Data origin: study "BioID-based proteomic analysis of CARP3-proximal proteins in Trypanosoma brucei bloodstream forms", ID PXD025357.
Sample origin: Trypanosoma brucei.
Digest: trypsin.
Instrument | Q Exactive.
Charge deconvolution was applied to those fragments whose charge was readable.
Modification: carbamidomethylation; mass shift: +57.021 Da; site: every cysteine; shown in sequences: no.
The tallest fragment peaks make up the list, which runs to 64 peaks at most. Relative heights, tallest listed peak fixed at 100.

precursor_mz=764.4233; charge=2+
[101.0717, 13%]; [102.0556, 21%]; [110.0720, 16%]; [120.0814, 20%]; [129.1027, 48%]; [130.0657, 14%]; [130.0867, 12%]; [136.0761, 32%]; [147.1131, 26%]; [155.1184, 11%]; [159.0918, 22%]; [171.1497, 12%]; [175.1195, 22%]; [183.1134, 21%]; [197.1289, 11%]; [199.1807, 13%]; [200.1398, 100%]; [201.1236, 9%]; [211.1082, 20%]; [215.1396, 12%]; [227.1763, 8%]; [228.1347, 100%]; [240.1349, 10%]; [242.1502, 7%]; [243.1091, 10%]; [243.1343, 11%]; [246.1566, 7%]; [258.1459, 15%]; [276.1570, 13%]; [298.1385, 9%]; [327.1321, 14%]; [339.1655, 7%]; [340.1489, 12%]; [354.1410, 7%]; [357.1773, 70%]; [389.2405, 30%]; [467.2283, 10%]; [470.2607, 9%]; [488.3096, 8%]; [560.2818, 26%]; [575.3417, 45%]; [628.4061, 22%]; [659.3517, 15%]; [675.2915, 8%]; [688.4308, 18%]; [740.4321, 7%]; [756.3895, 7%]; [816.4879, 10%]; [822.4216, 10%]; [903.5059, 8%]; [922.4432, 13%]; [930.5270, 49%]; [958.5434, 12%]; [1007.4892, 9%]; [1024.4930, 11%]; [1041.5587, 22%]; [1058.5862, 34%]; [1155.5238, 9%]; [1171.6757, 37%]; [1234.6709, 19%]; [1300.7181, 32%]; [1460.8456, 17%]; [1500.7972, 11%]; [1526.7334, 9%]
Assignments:
mz,ion
101.0717,imm. Q
102.0556,imm. E
129.1027,y1-18
130.0867,y1-17
147.1131,y1
183.1134,internal IS-18
200.1398,a2
201.1236,internal IS
211.1082,b2-17
215.1396,internal LE-28
228.1347,b2
242.1502,internal LQ
243.1091,internal QN
243.1343,internal LE
258.1459,y2-18
276.1570,y2
339.1655,b3-18
340.1489,b3-17
357.1773,b3
389.2405,y3
470.2607,b4
488.3096,y4
575.3417,y5
688.4308,y6
816.4879,y7
930.5270,y8
1041.5587,y9-17
1058.5862,y9
1171.6757,y10
1234.6709,b11-18
1300.7181,y11
ID: NLELQNQISVLEK, 0.99
Molecular formula: C66H114N18O23 | Precursor error: +1.1 ppm | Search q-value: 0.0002 | Taxon: Trypanosoma brucei | Order not shown by the fragments: N1-L2